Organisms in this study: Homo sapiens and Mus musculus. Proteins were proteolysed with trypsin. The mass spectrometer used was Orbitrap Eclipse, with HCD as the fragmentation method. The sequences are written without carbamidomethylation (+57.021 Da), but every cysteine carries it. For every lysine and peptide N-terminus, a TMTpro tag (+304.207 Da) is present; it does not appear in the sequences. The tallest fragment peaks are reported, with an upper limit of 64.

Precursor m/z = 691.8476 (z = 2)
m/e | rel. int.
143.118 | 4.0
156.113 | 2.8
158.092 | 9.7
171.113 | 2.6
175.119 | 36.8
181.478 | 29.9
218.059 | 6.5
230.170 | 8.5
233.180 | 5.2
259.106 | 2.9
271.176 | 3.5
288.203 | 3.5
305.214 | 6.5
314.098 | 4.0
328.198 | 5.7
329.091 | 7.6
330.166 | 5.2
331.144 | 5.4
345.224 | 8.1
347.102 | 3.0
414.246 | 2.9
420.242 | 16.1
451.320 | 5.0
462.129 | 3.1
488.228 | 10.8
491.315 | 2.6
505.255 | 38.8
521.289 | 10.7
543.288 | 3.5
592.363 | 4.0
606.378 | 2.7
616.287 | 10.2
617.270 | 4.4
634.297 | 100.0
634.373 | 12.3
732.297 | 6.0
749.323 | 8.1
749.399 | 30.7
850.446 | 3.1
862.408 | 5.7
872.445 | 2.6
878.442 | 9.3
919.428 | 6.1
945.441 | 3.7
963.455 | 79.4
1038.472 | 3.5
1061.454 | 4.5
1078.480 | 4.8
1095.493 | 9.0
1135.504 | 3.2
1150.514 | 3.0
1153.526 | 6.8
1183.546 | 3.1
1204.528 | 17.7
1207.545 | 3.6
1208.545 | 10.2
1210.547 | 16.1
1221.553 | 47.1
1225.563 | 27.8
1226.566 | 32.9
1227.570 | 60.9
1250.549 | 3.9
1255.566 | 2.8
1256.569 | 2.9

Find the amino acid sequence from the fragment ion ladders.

For precursor m/z 691.8476 and charge 2+: neutral mass 1381.681 Da.

With water plus a proton (19.018) as the starting point, the y ladder from the C-terminus reads:
y1 175.119: +156.101 = R
y2 288.203: +113.084 = L/I
y3 345.224: +57.021 = G
y4 505.255: +160.031 = C(+57.02)
y5 634.297: +129.042 = E
y6 749.323: +115.026 = D
y7 862.408: +113.085 = L/I
y8 963.455: +101.047 = T
Going from the last y ion to the whole peptide (MH+): 419.23 = D with the terminal +304.21

b ions, from the N-terminus, starting at a proton (1.007):
b1 420.242: +419.235 = D with the terminal +304.21
b2 521.289: +101.047 = T
b3 634.373: +113.084 = L/I
b4 749.399: +115.026 = D
b5 878.442: +129.043 = E
b6 1038.472: +160.030 = C(+57.02)
b7 1095.493: +57.021 = G
From the end of the b ladder to the whole peptide (MH+, less water): 269.18 = a gap that may be L/I + R (this step gives no order)

For the matched peptide, DTLDECGLR, the calculated mass is 1381.683 Da. Telling L from I takes more than these masses.

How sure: 99%
Ion assignments: {"143.118": "internal-GL-CO", "158.092": "y1-NH3", "171.113": "internal-GL", "175.119": "y1", "218.059": "internal-CG", "271.176": "y2-NH3", "288.203": "y2", "305.214": "intact tag", "328.198": "y3-NH3", "329.091": "internal-ECG-H2O", "330.166": "internal-TLD", "331.144": "internal-CGL", "345.224": "y3", "347.102": "internal-ECG", "420.242": "b1", "462.129": "internal-DECG", "488.228": "y4-NH3", "505.255": "y4", "521.289": "b2", "606.378": "a3", "616.287": "y5-H2O", "617.270": "y5-NH3", "634.297": "y5", "634.373": "b3", "732.297": "y6-NH3", "749.323": "y6", "749.399": "b4", "850.446": "a5", "862.408": "y7", "878.442": "b5", "945.441": "y8-H2O", "963.455": "y8", "1038.472": "b6", "1095.493": "b7"}